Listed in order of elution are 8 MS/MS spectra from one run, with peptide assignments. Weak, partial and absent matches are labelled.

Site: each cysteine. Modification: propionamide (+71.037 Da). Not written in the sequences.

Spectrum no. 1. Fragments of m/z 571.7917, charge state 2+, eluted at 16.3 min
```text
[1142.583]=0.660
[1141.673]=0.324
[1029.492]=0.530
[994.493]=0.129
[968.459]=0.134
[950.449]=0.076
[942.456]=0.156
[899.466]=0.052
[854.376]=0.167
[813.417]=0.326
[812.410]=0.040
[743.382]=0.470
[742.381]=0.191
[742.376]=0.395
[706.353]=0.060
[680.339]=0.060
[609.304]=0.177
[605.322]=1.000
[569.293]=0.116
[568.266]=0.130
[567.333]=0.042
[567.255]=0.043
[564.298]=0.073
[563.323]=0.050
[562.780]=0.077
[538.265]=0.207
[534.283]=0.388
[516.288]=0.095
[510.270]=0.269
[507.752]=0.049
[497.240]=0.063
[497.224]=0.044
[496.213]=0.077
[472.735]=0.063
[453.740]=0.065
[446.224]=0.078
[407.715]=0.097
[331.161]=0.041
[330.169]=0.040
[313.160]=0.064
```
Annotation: y5 (605.322), y6 (742.381), y7 (813.417), y8 (942.456), y9 (1029.492), b3 (330.169), b5 (538.265), b9 (968.459), b9-H2O (950.449), precursor-H2O^2+ (562.780)
Call: LSEAHESLTR (90%)
Chemical formula: C47H79N15O18
Calculated mass: 1141.5728 Da
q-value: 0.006
Order not shown by the fragments: E6-T9

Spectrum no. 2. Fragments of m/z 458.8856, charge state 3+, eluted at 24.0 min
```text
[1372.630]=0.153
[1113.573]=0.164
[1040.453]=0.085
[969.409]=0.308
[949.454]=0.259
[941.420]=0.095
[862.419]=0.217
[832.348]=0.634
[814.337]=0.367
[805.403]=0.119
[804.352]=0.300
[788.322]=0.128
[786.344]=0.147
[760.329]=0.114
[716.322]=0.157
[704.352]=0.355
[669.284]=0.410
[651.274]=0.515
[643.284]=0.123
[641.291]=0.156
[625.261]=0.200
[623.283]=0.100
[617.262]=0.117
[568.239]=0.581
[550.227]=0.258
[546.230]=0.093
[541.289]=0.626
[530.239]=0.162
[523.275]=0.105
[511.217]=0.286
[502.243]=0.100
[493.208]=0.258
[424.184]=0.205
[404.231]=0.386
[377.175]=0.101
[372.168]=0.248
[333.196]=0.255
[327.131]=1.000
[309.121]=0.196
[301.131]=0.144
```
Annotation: -
Call: none found

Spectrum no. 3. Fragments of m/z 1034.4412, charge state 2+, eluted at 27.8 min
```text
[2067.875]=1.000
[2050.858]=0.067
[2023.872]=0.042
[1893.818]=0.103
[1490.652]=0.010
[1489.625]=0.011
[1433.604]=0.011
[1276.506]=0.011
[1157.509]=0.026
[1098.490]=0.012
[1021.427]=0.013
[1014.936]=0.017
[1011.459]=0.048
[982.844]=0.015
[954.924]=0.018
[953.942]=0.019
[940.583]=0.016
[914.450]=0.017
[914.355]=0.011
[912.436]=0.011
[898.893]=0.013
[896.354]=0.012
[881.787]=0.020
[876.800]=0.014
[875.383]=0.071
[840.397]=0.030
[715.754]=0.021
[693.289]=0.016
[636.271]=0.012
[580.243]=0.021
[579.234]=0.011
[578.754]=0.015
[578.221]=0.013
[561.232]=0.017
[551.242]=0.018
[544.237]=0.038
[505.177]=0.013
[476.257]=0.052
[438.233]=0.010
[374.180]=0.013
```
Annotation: -
Call: no confident match

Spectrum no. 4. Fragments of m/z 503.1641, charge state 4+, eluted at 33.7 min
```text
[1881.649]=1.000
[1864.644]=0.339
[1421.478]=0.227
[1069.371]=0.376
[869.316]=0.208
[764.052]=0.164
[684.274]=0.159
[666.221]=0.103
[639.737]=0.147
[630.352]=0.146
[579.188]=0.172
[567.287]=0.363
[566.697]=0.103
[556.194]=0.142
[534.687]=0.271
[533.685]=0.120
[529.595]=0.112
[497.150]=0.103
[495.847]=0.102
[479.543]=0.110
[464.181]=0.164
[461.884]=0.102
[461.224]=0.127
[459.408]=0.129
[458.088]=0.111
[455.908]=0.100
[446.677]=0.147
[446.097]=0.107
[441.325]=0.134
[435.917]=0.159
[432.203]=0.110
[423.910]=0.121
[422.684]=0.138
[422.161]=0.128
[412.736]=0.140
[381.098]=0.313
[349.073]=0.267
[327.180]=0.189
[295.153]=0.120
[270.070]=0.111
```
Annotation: -
Call: no confident match

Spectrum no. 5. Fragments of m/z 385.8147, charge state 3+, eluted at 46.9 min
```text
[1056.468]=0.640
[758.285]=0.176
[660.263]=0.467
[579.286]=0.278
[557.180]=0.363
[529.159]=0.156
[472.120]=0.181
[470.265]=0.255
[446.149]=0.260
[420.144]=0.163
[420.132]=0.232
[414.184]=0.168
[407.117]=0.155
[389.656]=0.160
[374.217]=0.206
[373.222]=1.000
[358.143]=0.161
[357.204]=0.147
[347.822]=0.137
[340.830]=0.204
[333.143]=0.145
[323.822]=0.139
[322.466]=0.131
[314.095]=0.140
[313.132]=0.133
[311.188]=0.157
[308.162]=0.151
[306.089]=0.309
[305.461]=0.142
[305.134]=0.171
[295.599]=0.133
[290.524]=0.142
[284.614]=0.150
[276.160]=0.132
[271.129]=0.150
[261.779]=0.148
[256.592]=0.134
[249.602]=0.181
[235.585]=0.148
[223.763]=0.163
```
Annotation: -
Call: no peptide assigned

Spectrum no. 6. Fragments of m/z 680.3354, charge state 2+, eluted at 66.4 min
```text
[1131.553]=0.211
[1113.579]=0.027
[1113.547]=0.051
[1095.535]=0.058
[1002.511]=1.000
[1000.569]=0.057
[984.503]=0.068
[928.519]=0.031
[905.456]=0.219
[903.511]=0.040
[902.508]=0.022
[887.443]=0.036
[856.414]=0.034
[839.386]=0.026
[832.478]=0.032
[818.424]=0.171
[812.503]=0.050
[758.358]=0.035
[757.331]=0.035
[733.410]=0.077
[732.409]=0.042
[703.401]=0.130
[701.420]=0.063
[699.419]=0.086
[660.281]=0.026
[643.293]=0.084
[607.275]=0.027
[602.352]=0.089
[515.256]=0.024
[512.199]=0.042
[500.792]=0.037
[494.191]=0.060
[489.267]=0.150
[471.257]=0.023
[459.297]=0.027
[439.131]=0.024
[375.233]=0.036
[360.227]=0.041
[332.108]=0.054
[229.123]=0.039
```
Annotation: -
Call: none found

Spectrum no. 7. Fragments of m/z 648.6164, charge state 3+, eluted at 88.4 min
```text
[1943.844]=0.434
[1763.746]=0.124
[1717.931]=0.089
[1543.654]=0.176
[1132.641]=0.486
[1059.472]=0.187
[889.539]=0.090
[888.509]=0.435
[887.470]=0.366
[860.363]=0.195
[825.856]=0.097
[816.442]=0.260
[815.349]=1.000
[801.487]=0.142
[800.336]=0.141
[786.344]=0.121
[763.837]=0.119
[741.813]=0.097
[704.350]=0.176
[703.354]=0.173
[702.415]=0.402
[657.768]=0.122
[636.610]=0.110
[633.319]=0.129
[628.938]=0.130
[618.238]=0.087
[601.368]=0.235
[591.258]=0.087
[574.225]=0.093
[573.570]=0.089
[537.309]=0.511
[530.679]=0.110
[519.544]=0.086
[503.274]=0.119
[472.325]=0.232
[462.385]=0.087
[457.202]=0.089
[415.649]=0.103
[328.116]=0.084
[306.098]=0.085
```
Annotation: -
Call: unassigned

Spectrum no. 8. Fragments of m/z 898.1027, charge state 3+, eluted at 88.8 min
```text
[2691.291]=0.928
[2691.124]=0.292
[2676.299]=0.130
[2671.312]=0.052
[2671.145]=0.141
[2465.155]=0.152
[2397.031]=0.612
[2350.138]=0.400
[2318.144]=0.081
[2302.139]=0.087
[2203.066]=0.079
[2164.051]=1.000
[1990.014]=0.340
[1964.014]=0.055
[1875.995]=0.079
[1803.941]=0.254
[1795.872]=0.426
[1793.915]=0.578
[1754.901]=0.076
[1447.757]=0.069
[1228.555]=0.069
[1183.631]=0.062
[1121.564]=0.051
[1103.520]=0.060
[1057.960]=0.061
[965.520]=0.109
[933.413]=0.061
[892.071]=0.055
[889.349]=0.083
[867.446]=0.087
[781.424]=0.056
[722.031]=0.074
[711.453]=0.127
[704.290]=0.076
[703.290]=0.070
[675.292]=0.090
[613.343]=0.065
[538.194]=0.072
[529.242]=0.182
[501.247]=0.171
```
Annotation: -
Call: no reliable match

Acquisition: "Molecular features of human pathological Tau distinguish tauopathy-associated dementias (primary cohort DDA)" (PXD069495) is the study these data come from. Species: Homo sapiens. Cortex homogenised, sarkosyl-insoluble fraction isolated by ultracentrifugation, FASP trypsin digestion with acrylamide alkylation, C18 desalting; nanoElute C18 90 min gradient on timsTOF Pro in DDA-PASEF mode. Sample conditions: material: cerebral cortex; clinical group: Alzheimer disease; extract: sarkosyl-insoluble fraction. Digestion of the proteins employed trypsin. MS/MS acquired on timsTOF Pro.